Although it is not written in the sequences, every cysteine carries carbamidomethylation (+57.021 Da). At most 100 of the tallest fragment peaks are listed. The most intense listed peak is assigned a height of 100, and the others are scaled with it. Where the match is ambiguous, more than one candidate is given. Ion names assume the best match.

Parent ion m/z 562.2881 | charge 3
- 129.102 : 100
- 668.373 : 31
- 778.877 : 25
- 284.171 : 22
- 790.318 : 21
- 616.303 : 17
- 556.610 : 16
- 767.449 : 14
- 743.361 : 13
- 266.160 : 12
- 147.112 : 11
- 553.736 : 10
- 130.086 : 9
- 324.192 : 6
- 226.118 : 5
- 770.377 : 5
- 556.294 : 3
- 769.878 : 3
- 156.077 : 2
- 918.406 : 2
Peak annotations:
y1+ 147.112
y2+ 284.171
y6+ 668.373
y7+ 767.449
y14++ 743.361
y15++ 778.877
b8+ 790.318
b9+ 918.406
b15++ 769.878
y1-H2O+ 129.102
y1-NH3+ 130.086
y2-H2O+ 266.160
y15-NH3++ 770.377
parent-NH3+++ 556.610
Suggested sequence: KAGSDDTDKVAEAIHK, 90%
Calculated monoisotopic mass: 1683.8428 Da | Precursor mass error: -0.2 ppm | Explained intensity: 87% | Protein match: Branched-chain amino acids ABC transporter-periplasmic leucine binding subunit (livK, Q88NR4) | Measured neutral mass: 1683.842 Da

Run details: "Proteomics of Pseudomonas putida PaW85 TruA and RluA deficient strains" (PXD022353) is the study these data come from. Origin (species): Pseudomonas putida KT2440. Protein cleavage by trypsin. MS instrument: LTQ Orbitrap XL.